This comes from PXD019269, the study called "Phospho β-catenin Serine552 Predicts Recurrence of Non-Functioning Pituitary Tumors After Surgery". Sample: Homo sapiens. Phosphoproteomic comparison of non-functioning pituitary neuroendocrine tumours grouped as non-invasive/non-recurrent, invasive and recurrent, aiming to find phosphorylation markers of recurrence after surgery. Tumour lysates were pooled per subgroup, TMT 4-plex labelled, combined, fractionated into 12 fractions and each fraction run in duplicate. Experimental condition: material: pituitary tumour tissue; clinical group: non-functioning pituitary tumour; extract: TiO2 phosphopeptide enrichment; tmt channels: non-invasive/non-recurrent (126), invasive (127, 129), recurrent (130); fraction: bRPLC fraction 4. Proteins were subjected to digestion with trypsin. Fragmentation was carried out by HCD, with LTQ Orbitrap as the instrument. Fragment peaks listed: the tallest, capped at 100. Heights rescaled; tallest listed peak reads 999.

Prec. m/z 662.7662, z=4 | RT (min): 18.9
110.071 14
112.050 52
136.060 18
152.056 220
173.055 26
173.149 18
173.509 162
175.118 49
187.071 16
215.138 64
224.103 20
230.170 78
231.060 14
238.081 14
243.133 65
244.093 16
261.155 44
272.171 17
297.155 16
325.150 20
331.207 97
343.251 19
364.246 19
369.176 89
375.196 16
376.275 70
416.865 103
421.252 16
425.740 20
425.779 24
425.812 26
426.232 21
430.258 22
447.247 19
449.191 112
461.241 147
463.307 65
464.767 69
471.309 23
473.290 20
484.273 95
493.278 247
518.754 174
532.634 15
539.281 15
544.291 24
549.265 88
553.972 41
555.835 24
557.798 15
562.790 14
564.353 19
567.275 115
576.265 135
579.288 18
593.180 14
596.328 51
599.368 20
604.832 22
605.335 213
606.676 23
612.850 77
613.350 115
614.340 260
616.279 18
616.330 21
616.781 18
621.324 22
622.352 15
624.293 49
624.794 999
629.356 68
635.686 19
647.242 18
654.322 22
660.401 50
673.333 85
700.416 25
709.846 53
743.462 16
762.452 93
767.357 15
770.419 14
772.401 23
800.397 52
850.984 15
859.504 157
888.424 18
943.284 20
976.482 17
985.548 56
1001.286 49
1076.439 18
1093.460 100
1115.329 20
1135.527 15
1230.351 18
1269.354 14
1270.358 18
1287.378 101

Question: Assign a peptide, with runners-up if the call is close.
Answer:
1) GDAC(+57.02)DHDDDNDGIPDDK(+229.16)DNC(+57.02)R (prob. 99%)

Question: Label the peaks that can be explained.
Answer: 110.071 (H immonium) | 173.055 (b2) | 175.118 (y1) | 230.170 (tag ion) | 244.093 (b3) | 416.865 (y8(3+)) | 449.191 (y3) | 461.241 (y5(2+)) | 518.754 (y6(2+)) | 576.265 (y7(2+)) | 606.676 (b11-H2O(2+)) | 616.279 (y8-NH3(2+)) | 616.781 (y8-NH3(2+) isotope) | 624.794 (y8(2+)) | 709.846 (y10(2+)) | 767.357 (y11(2+)) | 800.397 (internal PDDK(+229.16)D) | 1001.286 (b9) | 1115.329 (b10) | 1230.351 (b11) | 1270.358 (b12-NH3) | 1287.378 (b12)